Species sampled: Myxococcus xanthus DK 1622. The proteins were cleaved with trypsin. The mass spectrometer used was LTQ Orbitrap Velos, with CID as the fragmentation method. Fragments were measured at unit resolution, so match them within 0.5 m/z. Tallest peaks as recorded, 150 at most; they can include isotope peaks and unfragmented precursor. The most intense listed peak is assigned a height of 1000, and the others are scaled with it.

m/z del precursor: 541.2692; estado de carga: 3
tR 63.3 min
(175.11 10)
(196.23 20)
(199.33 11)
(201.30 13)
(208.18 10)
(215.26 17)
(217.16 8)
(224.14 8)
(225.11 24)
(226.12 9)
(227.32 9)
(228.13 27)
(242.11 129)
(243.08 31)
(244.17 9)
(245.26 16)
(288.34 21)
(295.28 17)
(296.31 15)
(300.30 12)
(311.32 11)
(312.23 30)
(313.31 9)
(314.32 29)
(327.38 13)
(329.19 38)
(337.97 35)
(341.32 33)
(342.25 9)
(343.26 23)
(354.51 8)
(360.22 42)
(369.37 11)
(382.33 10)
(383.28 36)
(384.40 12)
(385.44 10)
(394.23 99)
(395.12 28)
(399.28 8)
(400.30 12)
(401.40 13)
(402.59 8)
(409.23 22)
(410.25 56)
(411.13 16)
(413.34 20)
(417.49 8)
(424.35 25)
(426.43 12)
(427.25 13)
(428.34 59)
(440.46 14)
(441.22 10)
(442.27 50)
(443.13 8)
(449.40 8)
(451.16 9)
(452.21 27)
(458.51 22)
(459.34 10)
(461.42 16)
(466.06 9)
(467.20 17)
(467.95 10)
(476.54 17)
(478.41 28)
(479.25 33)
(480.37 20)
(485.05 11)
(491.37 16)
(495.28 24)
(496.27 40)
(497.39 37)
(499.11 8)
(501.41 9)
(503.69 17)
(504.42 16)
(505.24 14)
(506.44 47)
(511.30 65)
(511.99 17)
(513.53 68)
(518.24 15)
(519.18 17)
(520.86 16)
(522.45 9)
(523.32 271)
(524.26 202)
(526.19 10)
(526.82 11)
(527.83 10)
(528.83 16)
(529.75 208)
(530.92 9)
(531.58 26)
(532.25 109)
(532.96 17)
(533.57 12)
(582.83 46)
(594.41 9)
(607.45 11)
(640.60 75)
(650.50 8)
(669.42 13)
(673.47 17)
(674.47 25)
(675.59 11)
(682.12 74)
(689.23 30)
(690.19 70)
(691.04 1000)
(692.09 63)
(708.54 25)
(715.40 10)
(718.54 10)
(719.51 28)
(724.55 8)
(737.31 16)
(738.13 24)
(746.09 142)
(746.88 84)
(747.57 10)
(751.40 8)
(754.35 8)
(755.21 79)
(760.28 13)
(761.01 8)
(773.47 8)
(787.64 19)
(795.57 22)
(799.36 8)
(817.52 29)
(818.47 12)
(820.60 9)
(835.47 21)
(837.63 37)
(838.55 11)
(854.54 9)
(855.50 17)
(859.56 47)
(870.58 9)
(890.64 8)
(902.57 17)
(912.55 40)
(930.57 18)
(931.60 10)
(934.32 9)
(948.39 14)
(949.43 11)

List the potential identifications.
LQTDYVDLYQAHR (prob. 99%)

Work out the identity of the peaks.
691.04: y11^2
746.09: y12-18^2
242.11: b2
394.23: y6^2
511.30: y4
582.83: y9^2
383.28: y3
312.23: y2
674.47: y5
225.11: b2-17
343.26: b3
835.47: b7
384.40: y3 13C
675.59: y5 13C